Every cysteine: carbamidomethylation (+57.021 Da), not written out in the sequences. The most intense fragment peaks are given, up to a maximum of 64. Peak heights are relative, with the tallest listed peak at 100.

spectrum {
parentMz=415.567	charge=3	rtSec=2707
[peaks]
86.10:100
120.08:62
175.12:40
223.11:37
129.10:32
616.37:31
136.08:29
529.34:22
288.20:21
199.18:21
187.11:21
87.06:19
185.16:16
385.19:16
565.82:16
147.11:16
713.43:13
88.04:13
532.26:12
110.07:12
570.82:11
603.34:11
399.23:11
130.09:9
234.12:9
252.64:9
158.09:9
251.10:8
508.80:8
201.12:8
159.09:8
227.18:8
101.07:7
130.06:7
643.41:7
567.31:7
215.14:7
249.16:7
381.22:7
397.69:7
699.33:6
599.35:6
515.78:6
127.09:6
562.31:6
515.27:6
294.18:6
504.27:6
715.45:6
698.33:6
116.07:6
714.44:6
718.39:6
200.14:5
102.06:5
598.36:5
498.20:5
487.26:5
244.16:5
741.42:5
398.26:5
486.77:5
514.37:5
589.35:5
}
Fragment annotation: 175.12 is y1, 288.20 is y2, 529.34 is y4, 616.37 is y5, 713.43 is y6, 508.80 is y8++, 565.82 is y9++, 385.19 is b3, 532.26 is b4, 158.09 is y1-NH3, 399.23 is y3-NH3, 598.36 is y5-H2O, 599.35 is y5-NH3, 698.33 is b6-H2O, 87.06 is a1, 201.12 is internal-SL, 515.27 is internal-NRFP, 86.10 is immonium L/I, 101.07 is immonium Q, 120.08 is immonium F
Potential peptides:
1) NNRFPSLQLR	almost certain, 99%
Modifications: none; Molecular formula: C54H89N19O15; Calculated mass: 1243.6786 Da; Bond coverage: 8 of 9; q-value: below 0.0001; Neutral mass: 1243.679 Da; Stretches of unproven order: L7-Q8

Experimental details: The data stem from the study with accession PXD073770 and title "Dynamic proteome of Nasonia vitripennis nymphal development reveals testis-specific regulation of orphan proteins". The sample derives from Nasonia vitripennis. The peptides come from proteins digested with trypsin. Measured on Q Exactive HF.